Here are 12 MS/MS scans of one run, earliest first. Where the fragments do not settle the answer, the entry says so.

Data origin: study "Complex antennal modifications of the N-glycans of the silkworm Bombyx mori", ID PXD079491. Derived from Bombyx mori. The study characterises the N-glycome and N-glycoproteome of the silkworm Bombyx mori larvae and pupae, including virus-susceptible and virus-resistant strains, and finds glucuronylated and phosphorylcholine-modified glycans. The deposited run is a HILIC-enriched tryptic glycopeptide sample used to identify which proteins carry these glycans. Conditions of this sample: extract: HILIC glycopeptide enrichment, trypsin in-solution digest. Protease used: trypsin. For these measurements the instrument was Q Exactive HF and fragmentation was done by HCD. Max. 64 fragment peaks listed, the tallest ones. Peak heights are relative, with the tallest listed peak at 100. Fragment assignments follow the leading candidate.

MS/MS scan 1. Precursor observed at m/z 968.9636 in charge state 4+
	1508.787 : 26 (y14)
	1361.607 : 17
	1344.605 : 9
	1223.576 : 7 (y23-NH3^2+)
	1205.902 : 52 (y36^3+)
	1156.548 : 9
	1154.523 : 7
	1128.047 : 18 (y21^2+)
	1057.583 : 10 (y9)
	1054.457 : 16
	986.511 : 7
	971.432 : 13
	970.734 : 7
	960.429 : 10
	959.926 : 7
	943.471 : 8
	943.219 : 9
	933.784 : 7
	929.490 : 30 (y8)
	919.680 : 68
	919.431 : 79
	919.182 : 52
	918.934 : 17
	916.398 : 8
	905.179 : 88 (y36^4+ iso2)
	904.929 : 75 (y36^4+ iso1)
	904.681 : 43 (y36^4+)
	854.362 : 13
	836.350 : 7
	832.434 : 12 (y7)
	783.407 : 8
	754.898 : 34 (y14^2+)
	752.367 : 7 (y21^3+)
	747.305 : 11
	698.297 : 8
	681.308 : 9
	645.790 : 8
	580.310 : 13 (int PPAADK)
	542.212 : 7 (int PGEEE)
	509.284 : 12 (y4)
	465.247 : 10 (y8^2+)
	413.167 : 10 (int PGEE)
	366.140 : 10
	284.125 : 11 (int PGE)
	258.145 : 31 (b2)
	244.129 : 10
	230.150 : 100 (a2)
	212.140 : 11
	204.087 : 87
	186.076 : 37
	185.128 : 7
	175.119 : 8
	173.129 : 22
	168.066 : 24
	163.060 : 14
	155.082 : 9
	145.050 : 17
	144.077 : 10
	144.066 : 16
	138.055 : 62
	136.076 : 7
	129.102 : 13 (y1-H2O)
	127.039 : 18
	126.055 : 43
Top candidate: [Carbamidomethyl]-SIPGEEEGVGGVGANHAPPDDNHAPPAADKPPPEPQHK, outside chance, 30%

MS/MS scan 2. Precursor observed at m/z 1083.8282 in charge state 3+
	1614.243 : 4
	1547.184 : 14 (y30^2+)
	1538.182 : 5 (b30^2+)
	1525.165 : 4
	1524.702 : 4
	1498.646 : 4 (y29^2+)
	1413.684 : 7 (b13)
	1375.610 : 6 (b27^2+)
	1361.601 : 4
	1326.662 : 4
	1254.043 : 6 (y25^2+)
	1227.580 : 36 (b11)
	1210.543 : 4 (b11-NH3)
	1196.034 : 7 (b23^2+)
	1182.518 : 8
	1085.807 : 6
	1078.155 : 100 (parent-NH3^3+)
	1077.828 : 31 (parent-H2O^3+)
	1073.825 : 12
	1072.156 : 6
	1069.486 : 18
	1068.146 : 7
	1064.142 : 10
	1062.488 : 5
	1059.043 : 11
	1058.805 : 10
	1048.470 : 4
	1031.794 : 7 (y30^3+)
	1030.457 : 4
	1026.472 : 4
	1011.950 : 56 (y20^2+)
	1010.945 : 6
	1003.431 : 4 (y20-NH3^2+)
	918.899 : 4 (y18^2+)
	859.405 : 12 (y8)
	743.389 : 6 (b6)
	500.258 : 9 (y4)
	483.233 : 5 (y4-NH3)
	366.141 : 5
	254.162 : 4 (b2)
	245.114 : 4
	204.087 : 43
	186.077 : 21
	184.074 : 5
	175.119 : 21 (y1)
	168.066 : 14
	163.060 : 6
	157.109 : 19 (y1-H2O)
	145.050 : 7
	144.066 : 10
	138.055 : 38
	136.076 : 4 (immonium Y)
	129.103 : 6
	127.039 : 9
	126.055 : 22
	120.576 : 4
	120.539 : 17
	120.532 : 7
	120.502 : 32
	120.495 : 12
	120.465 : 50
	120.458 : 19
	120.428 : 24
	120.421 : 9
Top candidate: RPPYTQPGSQDVSPGGGSPYNPESGSQPNNR plus a sodium ion in place of a proton (+21.982 Da), site not determined, uncertain, 40%

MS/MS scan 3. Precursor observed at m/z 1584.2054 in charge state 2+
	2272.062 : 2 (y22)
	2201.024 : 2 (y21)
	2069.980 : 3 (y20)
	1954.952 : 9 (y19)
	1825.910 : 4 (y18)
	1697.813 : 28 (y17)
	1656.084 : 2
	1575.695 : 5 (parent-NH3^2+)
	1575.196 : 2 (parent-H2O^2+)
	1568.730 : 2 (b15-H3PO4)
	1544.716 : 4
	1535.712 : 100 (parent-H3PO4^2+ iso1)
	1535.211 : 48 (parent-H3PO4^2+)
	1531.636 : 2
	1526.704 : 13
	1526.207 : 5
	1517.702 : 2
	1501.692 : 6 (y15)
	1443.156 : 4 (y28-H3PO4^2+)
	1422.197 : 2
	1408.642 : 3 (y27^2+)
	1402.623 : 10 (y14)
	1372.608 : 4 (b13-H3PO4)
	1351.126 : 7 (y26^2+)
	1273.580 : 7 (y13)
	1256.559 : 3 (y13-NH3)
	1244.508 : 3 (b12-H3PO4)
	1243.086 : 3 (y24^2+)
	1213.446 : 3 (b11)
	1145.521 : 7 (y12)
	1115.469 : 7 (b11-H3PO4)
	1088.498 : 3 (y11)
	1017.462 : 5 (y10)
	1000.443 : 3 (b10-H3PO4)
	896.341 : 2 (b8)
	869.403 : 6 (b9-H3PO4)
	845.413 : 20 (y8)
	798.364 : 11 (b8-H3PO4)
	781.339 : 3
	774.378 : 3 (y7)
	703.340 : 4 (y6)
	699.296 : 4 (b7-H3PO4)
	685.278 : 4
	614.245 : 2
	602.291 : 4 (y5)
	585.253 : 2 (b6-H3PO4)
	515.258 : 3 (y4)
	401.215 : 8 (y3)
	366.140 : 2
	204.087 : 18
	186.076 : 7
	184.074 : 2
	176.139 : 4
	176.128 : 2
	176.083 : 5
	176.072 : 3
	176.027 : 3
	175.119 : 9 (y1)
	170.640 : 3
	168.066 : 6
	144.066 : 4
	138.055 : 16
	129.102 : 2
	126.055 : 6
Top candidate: IAS[Phospho]DSENVAMDEKPVVEQGAGDAATSNPER, probable, 95%
PTMs: phosphorylation on S3
Elemental formula: C125H204N37O55PS
Calculated monoisotopic mass: 3166.3762 Da
Matched intensity: 75%
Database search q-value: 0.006
Taxon: Bombyx mori

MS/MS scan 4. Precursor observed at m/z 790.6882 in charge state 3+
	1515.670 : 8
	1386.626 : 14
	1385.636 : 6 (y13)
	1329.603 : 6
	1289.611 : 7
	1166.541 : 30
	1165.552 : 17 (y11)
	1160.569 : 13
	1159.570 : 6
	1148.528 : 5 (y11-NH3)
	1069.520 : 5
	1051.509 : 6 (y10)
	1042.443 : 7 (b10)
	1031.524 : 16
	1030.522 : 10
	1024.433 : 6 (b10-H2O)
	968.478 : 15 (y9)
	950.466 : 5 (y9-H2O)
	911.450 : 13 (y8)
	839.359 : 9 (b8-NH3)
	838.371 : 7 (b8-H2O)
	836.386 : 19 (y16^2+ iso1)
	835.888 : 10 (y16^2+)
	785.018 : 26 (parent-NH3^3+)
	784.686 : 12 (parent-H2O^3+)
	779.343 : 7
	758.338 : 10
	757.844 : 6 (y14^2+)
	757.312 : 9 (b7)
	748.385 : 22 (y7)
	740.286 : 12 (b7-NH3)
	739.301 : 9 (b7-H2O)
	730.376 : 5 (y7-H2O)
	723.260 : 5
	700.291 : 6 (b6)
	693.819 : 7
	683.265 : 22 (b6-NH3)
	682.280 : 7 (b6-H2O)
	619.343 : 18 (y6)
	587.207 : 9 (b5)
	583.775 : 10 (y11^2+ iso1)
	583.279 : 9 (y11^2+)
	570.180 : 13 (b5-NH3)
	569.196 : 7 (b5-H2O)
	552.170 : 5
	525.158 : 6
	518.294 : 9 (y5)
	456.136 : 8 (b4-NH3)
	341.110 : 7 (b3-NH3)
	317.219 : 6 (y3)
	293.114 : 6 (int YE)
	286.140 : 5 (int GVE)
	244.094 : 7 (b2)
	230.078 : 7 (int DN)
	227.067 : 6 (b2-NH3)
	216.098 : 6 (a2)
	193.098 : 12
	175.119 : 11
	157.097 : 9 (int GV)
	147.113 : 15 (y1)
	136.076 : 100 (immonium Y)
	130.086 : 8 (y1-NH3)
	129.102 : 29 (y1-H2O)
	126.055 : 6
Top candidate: QDNDNIGVEGYNT[Dehydrated]GYETSNGIK, probable, 85%
PTMs: dehydration on T13
Elemental formula: C99H148N28O40
Calculated monoisotopic mass: 2369.0408 Da
Matched intensity: 75%
Taxon: Bombyx mori

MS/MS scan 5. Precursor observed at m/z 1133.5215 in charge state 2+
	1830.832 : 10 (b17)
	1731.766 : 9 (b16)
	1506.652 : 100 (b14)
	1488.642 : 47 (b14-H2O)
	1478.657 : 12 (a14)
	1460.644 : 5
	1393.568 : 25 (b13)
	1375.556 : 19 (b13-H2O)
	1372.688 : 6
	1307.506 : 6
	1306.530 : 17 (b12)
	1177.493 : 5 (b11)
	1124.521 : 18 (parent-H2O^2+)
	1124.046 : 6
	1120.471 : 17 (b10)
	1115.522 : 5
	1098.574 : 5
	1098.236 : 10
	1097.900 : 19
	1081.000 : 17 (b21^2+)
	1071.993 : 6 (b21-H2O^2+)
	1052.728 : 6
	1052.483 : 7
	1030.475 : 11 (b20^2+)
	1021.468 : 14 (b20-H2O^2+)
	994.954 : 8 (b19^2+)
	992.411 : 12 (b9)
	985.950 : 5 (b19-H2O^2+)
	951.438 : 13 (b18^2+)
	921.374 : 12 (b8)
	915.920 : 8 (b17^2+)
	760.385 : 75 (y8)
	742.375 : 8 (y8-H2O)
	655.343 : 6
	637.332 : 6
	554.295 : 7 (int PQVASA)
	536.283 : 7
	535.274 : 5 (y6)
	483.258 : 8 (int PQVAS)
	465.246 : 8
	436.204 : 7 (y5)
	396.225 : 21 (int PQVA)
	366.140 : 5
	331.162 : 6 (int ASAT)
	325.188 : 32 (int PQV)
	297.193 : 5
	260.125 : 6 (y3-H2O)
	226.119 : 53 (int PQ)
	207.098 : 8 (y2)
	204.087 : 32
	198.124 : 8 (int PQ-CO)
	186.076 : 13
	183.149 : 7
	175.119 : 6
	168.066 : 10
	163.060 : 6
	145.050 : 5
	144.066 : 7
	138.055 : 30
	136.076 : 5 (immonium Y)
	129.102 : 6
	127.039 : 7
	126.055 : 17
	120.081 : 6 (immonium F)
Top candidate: FADETGYHAQGESIPQVASATS, secure, 99%
PTMs: none
Elemental formula: C97H144N26O37
Calculated monoisotopic mass: 2265.0186 Da
Matched intensity: 71%
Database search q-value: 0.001

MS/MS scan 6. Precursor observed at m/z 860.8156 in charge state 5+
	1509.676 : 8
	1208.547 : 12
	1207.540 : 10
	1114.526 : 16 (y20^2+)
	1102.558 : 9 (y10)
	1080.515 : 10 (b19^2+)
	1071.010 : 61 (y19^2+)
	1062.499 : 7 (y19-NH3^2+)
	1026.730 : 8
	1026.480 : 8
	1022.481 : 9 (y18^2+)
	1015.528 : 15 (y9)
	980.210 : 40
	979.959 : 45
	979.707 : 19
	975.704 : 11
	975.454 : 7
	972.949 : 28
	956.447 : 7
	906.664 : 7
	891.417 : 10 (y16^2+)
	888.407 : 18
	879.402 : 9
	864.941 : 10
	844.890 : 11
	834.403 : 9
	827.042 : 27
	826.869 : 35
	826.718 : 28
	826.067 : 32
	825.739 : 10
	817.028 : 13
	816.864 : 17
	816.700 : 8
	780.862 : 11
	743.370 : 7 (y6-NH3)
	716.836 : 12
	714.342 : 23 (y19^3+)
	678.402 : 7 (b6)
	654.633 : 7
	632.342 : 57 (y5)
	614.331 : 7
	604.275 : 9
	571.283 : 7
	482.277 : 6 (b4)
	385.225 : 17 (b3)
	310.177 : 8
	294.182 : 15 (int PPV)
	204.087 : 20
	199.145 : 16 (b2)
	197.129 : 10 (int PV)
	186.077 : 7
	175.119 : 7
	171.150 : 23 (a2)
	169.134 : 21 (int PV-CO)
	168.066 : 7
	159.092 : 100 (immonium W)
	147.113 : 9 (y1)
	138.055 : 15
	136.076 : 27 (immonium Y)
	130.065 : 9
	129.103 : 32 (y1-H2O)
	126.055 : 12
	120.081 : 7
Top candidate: VVWPPVPETN[Deamidated]GYHNPQQQSPVYDNNAQHSPSAQPPYQK, uncertain, 55%; else VVWPPVPETNGYHN[Deamidated]PQQQSPVYDNNAQHSPSAQPPYQK, outside chance, 10%

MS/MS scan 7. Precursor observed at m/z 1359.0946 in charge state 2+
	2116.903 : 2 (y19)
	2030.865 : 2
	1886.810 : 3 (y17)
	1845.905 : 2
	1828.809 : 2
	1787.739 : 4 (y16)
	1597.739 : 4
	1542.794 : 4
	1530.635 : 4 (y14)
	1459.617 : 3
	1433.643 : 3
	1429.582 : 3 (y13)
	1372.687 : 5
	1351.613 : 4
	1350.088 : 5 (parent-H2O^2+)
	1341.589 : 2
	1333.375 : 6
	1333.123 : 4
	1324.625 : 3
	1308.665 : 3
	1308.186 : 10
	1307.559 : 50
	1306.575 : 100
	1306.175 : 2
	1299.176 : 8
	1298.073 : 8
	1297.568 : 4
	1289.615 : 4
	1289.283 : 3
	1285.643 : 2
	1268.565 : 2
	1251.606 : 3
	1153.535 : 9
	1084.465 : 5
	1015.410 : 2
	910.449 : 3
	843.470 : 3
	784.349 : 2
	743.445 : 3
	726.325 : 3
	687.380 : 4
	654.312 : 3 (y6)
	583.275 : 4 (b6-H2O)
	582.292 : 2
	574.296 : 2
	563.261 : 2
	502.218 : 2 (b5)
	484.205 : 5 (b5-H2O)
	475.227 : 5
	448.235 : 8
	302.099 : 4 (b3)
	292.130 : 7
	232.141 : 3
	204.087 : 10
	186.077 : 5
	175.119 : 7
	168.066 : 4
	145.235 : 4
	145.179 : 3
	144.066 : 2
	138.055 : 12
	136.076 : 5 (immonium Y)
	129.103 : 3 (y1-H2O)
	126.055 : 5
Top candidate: DGEVTVTEVEQTNTTNN[Deamidated]DDGGEYTK, outside chance, 30%; else DGEVTVTEVEQTNTTN[Deamidated]NDDGGEYTK, outside chance, 30%; else DGEVTVTEVEQTN[Deamidated]TTNNDDGGEYTK, outside chance, 25%
Taxon: Bombyx mori

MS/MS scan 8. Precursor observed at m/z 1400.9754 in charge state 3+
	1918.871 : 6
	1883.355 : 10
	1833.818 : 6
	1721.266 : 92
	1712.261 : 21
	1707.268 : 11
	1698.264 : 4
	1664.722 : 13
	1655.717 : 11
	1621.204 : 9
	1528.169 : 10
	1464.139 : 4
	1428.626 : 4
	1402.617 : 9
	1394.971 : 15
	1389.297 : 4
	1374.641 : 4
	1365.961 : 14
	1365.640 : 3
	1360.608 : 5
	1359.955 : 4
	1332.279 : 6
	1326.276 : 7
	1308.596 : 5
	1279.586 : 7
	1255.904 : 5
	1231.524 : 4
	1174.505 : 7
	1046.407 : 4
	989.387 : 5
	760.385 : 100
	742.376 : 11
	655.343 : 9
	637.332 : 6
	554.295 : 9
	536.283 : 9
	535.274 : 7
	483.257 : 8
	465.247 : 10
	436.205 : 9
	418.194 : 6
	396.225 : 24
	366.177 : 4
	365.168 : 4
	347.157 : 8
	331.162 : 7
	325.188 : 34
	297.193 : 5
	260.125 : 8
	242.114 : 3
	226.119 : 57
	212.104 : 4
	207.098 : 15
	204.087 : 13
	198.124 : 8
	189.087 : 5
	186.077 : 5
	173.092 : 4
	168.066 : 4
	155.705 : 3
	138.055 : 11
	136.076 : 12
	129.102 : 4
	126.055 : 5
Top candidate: not identified

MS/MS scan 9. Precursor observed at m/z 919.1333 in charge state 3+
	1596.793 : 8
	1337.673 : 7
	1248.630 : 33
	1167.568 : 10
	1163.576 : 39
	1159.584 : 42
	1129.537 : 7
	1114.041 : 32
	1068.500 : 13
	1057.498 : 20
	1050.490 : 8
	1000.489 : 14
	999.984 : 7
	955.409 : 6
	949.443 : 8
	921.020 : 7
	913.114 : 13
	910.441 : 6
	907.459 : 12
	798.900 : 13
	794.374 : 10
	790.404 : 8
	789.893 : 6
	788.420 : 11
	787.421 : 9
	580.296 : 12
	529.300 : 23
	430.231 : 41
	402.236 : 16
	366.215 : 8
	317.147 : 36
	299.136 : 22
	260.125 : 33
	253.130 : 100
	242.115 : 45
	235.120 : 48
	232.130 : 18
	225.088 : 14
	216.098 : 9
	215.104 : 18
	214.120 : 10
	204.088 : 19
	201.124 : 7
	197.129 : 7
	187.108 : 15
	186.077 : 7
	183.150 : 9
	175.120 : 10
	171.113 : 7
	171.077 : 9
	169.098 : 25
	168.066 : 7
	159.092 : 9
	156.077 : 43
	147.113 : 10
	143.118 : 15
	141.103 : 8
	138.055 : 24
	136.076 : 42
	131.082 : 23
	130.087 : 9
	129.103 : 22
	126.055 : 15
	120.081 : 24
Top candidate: no reliable match

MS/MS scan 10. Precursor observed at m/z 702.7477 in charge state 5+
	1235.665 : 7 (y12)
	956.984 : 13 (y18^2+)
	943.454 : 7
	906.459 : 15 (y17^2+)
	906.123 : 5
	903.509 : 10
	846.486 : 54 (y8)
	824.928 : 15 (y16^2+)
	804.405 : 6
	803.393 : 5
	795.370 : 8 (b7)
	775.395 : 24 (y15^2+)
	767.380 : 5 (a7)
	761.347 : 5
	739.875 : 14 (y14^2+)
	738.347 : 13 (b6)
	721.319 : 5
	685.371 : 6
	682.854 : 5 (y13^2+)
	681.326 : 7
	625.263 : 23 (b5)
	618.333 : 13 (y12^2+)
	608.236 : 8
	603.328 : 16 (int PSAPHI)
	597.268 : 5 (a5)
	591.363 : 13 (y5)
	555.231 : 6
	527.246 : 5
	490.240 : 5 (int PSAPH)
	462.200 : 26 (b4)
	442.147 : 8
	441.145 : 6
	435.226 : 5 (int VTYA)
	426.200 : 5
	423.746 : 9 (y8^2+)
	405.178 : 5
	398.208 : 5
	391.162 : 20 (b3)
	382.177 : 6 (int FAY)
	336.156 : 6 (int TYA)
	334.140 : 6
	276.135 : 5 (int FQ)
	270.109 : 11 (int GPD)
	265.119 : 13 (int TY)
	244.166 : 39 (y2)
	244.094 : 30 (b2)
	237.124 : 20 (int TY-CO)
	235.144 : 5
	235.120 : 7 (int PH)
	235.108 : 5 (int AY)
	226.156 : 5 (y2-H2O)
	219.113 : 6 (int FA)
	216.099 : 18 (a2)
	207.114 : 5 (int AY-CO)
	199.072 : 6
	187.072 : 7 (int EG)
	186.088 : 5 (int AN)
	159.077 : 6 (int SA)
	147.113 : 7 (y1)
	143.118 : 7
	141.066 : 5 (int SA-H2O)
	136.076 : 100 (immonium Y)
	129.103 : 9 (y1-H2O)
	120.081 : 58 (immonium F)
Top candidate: [Carbamidomethyl]-GEFAYIGPDGVTYAVTYVANEGGFQPSAPHIPK, favoured, 70%

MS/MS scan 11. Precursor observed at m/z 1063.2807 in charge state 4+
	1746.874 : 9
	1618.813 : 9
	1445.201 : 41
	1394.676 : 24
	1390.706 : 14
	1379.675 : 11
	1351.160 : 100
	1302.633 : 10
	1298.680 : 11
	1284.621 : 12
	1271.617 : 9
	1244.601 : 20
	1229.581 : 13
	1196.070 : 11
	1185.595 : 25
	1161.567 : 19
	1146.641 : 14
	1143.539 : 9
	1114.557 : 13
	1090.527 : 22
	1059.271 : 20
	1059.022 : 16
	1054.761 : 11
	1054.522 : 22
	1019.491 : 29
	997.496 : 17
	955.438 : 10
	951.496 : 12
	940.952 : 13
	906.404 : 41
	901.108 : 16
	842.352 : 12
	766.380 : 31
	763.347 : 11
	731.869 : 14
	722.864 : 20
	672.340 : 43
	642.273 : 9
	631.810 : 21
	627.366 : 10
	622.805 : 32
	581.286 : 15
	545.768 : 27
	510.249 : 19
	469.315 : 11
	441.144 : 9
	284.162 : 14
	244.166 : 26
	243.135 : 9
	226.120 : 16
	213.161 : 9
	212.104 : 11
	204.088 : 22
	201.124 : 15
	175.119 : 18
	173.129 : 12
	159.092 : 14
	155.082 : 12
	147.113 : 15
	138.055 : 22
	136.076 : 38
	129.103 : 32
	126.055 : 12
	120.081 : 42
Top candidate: unassigned

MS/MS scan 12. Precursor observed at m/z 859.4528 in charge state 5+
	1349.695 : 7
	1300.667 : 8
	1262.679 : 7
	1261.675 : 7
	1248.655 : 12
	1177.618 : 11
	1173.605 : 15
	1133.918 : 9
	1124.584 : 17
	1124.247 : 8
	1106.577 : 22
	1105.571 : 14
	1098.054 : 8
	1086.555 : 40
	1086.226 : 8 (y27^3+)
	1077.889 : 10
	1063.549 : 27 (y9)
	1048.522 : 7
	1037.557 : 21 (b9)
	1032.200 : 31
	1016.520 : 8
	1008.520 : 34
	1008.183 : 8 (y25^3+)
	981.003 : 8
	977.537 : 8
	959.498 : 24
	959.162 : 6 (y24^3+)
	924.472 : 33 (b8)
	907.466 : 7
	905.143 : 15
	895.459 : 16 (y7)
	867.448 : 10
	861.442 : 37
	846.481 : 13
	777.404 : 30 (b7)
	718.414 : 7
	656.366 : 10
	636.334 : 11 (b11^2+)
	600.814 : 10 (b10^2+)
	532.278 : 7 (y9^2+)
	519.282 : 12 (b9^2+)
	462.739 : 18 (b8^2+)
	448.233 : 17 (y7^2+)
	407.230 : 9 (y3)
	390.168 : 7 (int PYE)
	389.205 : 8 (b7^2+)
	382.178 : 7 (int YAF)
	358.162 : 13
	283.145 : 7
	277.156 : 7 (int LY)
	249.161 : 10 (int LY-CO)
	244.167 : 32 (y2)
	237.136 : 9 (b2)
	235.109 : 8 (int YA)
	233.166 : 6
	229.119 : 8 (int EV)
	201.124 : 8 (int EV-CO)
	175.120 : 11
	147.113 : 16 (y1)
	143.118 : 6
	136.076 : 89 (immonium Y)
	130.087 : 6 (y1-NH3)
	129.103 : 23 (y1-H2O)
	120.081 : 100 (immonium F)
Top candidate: VHLNQGQFLYAFYIAVIQRPDC[Carbamidomethyl]H[Carbamidomethyl]GFVVPAPYEVYPK, outside chance, 30%